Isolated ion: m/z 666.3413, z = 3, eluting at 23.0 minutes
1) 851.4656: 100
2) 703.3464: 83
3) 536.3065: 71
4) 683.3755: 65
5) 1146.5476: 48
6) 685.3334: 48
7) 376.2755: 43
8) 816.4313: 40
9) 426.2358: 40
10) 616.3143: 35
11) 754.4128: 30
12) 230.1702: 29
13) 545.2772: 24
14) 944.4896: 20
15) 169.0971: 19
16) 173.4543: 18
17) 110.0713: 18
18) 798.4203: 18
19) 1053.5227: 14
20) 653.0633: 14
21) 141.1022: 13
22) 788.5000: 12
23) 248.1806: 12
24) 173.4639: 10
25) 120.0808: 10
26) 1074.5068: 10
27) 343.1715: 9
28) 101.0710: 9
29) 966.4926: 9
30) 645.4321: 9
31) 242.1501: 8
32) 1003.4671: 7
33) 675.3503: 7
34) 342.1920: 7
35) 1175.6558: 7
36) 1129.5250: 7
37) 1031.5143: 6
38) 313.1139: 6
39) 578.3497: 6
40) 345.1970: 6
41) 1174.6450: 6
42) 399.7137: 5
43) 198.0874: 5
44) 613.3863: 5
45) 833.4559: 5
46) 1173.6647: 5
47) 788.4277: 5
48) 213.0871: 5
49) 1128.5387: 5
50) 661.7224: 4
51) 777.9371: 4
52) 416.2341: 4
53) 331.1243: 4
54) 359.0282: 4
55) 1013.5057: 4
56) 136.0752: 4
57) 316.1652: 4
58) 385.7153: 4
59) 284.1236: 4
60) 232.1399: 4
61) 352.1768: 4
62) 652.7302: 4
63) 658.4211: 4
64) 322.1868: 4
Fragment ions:
376.2755  y1+ +K(+229.16)
536.3065  y2+ +C(+57.02)
683.3755  y3+ +F
342.1920  y3++
754.4128  y4+ +A
851.4656  y5+ +P
426.2358  y5++
966.4926  y6+ +D
1053.5227  y7+ +S
345.1970  b1+ +(+229.16)-D
416.2341  b2+ +A
545.2772  b3+ +E
616.3143  b4+ +A
703.3464  b5+ +S
816.4313  b6+ +L
944.4896  b7+ +Q
1031.5143  b8+ +S
1146.5476  b9+ +D
685.3334  b5-H2O+
798.4203  b6-H2O+
1013.5057  b8-H2O+
1128.5387  b9-H2O+
1129.5250  b9-NH3+
675.3503  a5+
141.1022  internal PA-CO
169.0971  internal PA
213.0871  internal DP
242.1501  internal LQ
284.1236  internal DPA
313.1139  internal QSD-H2O
316.1652  internal PAF
331.1243  internal QSD
101.0710  imm(Q)
120.0808  imm(F)
230.1702  intact tag
Hits:
  (+229.16)-DAEASLQSDPAFC(+57.02)K(+229.16)	firm
Elemental formula: C80[13C]8H139N19[15N]2O29S; Calculated mass: 1995.9977 Da; Precursor mass error: +2.2 ppm; Bonds covered: 13 of 13; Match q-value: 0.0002; Source protein: Outer dynein arm-docking complex subunit 4 (ODAD4, Q96NG3); Species: Homo sapiens; Neutral mass: 1996.002 Da; Stretches of unproven order: none

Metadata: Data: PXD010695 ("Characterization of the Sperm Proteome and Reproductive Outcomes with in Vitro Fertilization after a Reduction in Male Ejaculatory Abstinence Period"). The biological source of the sample is Homo sapiens. The sample was digested using trypsin. These are HCD spectra acquired on Orbitrap Fusion.